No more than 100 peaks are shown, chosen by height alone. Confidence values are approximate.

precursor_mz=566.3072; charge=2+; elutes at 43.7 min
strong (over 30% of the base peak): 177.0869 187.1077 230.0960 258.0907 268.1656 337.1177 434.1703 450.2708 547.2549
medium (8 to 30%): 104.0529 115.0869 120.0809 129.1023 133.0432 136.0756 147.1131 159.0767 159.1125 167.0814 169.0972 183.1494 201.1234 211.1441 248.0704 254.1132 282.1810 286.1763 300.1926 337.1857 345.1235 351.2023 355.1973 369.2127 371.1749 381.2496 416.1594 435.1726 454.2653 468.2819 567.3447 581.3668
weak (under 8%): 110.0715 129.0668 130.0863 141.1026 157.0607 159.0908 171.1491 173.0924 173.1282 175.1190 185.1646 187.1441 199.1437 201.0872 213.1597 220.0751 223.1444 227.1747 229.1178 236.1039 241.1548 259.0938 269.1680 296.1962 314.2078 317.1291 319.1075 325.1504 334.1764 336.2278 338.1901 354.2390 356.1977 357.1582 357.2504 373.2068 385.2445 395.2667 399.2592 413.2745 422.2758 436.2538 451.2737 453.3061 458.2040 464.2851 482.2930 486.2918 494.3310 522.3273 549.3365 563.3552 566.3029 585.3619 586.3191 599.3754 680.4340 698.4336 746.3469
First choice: VSVVSILPC[+57.0215]SA
ID confidence: very high
Mods: carbamidomethylation on C9
Formula: C49H86N12O16S
Explained intensity: 44%
Backbone bonds with an ion: 7 of 10
Source protein: Complement component C7 (CO7, B5X0R1)
Position in protein: 835-845
Taxon: Salmo salar
Measured neutral mass: 1130.600 Da
Residues whose order the peaks leave open: V1-S2, S5-I6, S10-A11
Fragment annotation:
* 434.17 = y4
* 268.17 = b3-H2O
* 177.09 = y2
* 547.25 = y5
* 187.11 = b2
* 337.12 = y3
* 286.18 = b3
* 159.08 = y2-H2O
* 282.18 = int VSI-H2O
* 133.04 = imm. C(cam)
* 159.11 = a2
* 345.12 = int PC[+57.0215]S
* 416.16 = y4-H2O
* 435.17 = y4 isotope
* 371.17 = int LPC[+57.0215]
* 300.19 = int VSI
* 169.10 = b2-H2O
* 454.27 = b5-H2O
* 319.11 = y3-H2O
* 357.25 = a4
* 314.21 = int SIL
* 399.26 = int VVSI
* 385.24 = b4
* 585.36 = b6
* 458.20 = int LPC[+57.0215]S
* 413.27 = int VSIL
* 373.21 = int SVVS
* 269.17 = b3-H2O isotope
* 296.20 = int SIL-H2O
* 680.43 = b7-H2O

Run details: The sample was taken from Salmo salar. Experimental condition: material: blood serum. Digestion protease: trypsin. Setup: Q Exactive, HCD.